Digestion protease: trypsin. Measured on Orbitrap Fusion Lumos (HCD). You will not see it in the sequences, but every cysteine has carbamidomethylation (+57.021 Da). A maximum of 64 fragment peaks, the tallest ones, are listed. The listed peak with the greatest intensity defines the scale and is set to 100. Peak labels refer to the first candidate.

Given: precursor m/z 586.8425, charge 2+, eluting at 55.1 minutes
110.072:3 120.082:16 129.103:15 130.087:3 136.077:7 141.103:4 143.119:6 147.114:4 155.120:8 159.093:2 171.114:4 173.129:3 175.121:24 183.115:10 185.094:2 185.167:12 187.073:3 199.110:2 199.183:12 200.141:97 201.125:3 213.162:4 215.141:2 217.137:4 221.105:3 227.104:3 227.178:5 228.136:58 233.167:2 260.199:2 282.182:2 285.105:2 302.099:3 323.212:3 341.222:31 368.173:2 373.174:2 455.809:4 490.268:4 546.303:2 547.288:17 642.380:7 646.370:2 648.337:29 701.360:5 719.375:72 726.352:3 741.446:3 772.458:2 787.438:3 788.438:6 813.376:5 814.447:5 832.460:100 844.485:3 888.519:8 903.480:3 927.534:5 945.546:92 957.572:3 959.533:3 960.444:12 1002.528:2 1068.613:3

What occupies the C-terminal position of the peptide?
Residue: arginine (R).

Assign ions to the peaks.
173.129 (SL-CO internal) | 175.121 (y_1) | 183.115 (SL-H2O internal) | 199.183 (II-CO internal) | 200.141 (a_2) | 201.125 (SL internal) | 227.178 (II internal) | 228.136 (b_2) | 323.212 (b_3-H2O) | 341.222 (b_3) | 373.174 (GSLD internal) | 490.268 (y_4) | 547.288 (y_5) | 648.337 (y_6) | 701.360 (y_7-H2O) | 719.375 (y_7) | 814.447 (y_8-H2O) | 832.460 (y_8) | 927.534 (y_9-H2O) | 945.546 (y_9)

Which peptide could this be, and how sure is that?
NIIIATGSLDR - near certain, 99%

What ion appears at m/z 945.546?
The identity of the m/z 945.546 peak is y_9: the last 9 residues (IIATGSLDR), charge 1+.

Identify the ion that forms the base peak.
Ion: y_8. m/z: 832.460. Corresponds to the last 8 residues (IATGSLDR), charge 1+.

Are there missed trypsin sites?
Count: 0.

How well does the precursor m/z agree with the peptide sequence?
+12.2 ppm, based on a calculated m/z of 586.8353.